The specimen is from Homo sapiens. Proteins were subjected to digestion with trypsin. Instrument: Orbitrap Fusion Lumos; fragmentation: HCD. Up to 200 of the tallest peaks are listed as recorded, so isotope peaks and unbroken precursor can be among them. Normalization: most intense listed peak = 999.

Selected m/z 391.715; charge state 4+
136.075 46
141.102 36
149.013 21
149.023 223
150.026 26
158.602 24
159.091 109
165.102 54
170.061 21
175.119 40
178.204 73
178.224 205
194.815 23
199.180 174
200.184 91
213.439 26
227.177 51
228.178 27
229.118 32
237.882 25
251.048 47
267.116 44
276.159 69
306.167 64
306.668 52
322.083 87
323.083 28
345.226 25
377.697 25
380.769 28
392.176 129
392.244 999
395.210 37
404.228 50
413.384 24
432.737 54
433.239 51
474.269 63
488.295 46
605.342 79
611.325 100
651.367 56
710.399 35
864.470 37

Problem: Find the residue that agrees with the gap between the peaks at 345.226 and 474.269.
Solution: gap=129.043; residue=glutamate (E); residue mass=129.043

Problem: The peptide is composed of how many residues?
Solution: The peptide is 13 residues long.

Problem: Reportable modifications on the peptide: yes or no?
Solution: Yes. Present: a diglycine remnant of ubiquitin on K2.

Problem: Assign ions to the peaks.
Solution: y1 +R 175.12 | y3 +LG 345.23 | y4 +E 474.27 | y5 +H 611.33 | y5^2+ 306.17 | y6 +V 710.40 | y7^2+ +P 404.23 | y8 +G 864.47 | y8^2+ 432.74 | W immonium 159.09 | y5^2+ isotope 306.67 | y8^2+ isotope 433.24

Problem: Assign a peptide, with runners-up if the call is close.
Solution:
- TK[GG]GLWGPVHELGR - confident, 99%